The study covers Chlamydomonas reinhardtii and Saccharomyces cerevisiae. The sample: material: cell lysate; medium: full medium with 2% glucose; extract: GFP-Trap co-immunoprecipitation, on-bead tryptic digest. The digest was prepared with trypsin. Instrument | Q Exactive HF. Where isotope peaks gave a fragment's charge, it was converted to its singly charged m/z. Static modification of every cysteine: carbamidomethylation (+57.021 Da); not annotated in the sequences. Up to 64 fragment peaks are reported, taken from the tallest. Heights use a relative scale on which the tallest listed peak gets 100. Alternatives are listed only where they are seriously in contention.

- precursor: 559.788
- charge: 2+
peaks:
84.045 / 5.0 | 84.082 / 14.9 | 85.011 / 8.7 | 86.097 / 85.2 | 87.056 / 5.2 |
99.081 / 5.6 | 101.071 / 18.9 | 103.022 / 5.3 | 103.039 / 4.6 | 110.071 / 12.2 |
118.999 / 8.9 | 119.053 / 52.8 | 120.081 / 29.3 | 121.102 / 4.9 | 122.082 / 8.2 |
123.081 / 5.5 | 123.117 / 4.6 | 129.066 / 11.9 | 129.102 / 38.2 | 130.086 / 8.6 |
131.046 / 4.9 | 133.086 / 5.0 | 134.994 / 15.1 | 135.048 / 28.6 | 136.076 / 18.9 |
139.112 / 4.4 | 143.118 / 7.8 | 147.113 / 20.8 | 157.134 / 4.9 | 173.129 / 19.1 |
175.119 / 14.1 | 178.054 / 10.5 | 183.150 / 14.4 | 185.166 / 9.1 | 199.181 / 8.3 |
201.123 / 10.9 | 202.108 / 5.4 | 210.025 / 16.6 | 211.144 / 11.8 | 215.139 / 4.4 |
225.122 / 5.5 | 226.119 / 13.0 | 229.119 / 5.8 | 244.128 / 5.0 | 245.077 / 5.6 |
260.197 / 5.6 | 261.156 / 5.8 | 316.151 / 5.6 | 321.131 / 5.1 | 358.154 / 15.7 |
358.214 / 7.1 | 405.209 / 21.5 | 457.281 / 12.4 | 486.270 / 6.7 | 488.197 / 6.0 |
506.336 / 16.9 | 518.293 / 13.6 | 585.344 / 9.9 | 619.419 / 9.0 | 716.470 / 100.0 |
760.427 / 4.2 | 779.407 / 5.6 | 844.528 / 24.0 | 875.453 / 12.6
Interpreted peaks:
147.113  y1+
261.156  y2+
405.209  y4+
518.293  y5+
760.427  y7+
875.453  y8+
131.046  b1+
244.128  b2+
488.197  b4+
129.102  y1-H2O+
130.086  y1-NH3+
226.119  b2-H2O+
84.045  imm E-H2O
84.082  imm K-NH3
86.097  imm L/I
87.056  imm N
Best candidate: (carb)-SLDEIIGSNK
ID confidence: high, 90%
Mods: carbamylation on the N-terminus
Calculated monoisotopic mass: 1117.5615 Da
Bonds covered: 8 of 9
Protein: RNA annealing protein YRA1 (YRA1, Q12159)
Organism: Saccharomyces cerevisiae